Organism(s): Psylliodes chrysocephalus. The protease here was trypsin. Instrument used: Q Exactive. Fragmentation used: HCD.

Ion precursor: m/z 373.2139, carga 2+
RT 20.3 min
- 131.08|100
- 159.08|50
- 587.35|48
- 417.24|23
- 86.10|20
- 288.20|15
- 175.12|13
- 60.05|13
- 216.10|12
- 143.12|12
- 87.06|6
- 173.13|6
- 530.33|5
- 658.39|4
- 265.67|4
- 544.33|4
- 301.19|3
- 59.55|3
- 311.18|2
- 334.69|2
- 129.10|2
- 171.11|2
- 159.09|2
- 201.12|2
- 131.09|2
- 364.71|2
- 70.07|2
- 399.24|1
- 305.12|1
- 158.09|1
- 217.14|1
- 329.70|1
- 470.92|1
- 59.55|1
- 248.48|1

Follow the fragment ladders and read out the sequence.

Precursor (2+) at m/z 373.2139: neutral mass 744.413 Da.

y series, C-terminal residue first, counted from water plus a proton (19.018):
y1 175.12: +156.10 = R
y2 288.20: +113.08 = L/I
y3 417.24: +129.04 = E
y4 530.33: +113.09 = L/I
y5 587.35: +57.02 = G
y6 658.39: +71.04 = A
Going from the last y ion to the whole peptide (MH+): 87.03 = S

Series: b; read from: N-terminus; start: a proton (1.007):
b2 159.08: +158.07 = tentatively A + S, or G + T, order unknown
b3 216.10: +57.02 = G

The matching peptide is SAGIELR; 744.413 Da is its calculated mass. The masses do not tell L from I, so that choice is not read from the ladders.

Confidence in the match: 0.99
Annotation: a1 (60.05); Imm-L/I (86.10); a2 (131.08); int GI-CO (143.12); y1-NH3 (158.09); b2 (159.08); int GI (171.11); y1 (175.12); b3 (216.10); y4^2 (265.67); y2 (288.20); y6^2 (329.70); y3-H2O (399.24); y3 (417.24); y4 (530.33); y5 (587.35); y6 (658.39)